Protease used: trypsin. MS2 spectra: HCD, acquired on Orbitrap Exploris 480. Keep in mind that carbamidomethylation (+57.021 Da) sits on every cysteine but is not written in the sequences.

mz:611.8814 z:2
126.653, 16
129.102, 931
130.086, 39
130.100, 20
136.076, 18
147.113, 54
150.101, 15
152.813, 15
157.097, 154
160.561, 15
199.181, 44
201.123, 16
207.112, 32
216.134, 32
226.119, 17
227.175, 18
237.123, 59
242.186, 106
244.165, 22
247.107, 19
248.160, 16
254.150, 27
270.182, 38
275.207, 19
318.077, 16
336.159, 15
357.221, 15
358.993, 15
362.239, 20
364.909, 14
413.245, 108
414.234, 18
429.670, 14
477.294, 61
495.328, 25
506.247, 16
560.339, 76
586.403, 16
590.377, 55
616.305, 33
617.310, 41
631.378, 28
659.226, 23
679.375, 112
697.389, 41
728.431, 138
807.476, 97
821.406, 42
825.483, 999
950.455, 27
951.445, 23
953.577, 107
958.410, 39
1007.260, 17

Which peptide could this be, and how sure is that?
[Carbamyl]-LIKPPAPTSKK (prob. 90%)

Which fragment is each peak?
a1 (129.102) | y1-NH3 (130.086) | y1 (147.113) | b1 (157.097) | internal SK (216.134) | a2 (242.186) | b2 (270.182) | y2 (275.207) | y3 (362.239) | y8++ (413.245) | internal PTSK (414.234) | y9++ (477.294) | b4 (495.328) | y5 (560.339) | y6 (631.378) | y7 (728.431) | y8-H2O (807.476) | y8 (825.483) | y9 (953.577)

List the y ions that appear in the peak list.
y1, y2, y3, y5, y6, y7, y8 and y9.